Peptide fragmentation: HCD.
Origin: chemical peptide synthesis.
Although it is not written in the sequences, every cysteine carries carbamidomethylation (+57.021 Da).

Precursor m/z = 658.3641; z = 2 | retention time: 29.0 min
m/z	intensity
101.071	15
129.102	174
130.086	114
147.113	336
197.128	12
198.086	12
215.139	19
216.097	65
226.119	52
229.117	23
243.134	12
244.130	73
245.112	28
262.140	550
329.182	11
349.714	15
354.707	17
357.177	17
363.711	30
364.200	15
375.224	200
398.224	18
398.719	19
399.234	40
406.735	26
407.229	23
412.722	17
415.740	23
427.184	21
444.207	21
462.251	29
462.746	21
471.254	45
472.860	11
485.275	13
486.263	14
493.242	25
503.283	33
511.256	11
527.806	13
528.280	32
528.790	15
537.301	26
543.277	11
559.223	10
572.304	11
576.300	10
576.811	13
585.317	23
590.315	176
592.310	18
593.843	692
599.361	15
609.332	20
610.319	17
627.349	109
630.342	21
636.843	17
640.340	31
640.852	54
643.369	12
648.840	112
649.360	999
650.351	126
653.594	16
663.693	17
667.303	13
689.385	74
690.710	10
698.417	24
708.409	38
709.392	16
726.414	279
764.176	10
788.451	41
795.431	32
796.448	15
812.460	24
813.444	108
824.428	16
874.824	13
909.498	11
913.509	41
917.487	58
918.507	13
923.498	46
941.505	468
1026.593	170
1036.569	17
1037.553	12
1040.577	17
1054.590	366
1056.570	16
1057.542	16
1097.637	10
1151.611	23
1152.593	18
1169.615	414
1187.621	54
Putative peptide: ELREVVSQIDK
Estimated confidence: very high
Not ruled out: none close
PTMs: none | Chemical formula: C56H98N16O20 | Monoisotopic mass: 1314.7143 Da | Cleavages seen: 10 of 10 | Order not shown by the fragments: none
Peak identities: 101.07 Imm-Q, 129.10 y1-H2O, 130.09 y1-NH3, 147.11 y1, 198.09 int SQ-H2O, 215.14 a2, 216.10 int SQ, 229.12 int EV, 243.13 b2, 244.13 y2-H2O, 245.11 y2-NH3, 262.14 y2, 329.18 int SQI, 354.71 b6-H2O^2+, 357.18 int QID, 363.71 b6^2+, 375.22 y3, 398.22 b7-H2O^2+, 399.23 b3, 407.23 b7^2+, 444.21 int SQID, 462.25 b8-H2O^2+, 462.75 b8-NH3^2+, 471.25 b8^2+, 485.28 y4-H2O, 503.28 y4, 511.26 b4-NH3, 528.28 b4, 528.79 y9-NH3^2+, 537.30 y9^2+, 572.30 y5-H2O, 585.32 b10^2+, 590.32 y5, 593.84 y10^2+, 609.33 b5-H2O, 610.32 b5-NH3, 627.35 b5, 649.36 precursor-H2O^2+, 689.39 y6, 698.42 a6, 708.41 b6-H2O, 709.39 b6-NH3, 726.41 b6, 788.45 y7, 795.43 b7-H2O, 813.44 b7, 913.51 a8, 917.49 y8, 923.50 b8-H2O, 941.51 b8, 1026.59 a9, 1036.57 b9-H2O, 1054.59 b9, 1056.57 y9-NH3, 1151.61 b10-H2O, 1152.59 b10-NH3, 1169.62 b10